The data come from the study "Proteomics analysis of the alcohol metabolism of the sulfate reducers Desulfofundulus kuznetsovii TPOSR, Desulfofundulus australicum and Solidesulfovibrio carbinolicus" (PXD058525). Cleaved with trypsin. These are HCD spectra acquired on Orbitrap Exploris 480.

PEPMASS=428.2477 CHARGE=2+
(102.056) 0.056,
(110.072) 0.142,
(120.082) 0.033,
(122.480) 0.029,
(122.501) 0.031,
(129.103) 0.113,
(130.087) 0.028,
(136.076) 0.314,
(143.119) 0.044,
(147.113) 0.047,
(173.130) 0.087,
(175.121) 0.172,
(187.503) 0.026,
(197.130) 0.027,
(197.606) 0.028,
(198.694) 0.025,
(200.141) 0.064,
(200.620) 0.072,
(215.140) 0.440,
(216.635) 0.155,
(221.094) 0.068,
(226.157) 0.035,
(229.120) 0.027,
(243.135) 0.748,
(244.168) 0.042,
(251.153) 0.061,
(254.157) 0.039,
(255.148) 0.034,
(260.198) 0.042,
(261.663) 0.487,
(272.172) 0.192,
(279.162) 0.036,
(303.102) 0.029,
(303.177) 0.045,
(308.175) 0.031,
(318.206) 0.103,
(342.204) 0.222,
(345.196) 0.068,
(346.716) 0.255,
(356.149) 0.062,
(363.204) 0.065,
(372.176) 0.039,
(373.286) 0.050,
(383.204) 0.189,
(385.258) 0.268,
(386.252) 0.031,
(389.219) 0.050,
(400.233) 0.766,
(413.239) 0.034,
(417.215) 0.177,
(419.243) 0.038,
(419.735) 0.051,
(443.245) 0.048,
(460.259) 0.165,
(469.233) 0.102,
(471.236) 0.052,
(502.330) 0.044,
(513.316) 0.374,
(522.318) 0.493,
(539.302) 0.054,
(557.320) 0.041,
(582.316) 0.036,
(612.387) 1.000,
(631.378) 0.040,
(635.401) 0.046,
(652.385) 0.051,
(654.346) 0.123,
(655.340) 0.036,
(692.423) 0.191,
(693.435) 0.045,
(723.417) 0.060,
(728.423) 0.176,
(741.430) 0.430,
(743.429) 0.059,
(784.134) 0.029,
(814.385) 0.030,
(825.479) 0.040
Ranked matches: {"YGIHLPR": "99%"}
Modified residues: none; Chemical formula: C40H62N12O9; Monoisotopic mass: 854.4763 Da; From protein: NlpC/P60 family protein (C3Y92_08195, A0A4P6HJD1); Order not fixed by the main ion series: none
Assigned peaks: 110.072 is Imm-H | 136.076 is Imm-Y | 175.121 is y1 | 221.094 is b2 | 255.148 is y2-NH3 | 261.663 is y4++ | 272.172 is y2 | 308.175 is internal GIH | 318.206 is y5++ | 346.716 is y6++ | 385.258 is y3 | 419.243 is parent-H2O++ | 419.735 is parent-NH3++ | 443.245 is a4 | 471.236 is b4 | 522.318 is y4 | 635.401 is y5 | 692.423 is y6
Looks chimeric with: AKYPPPEELIK [z=3] - 147.113 is y1 | 200.141 is b2 | 260.198 is y2 | 363.204 is b3 | 460.259 is b4 | 502.330 is y4 | 728.423 is y6 | 825.479 is y7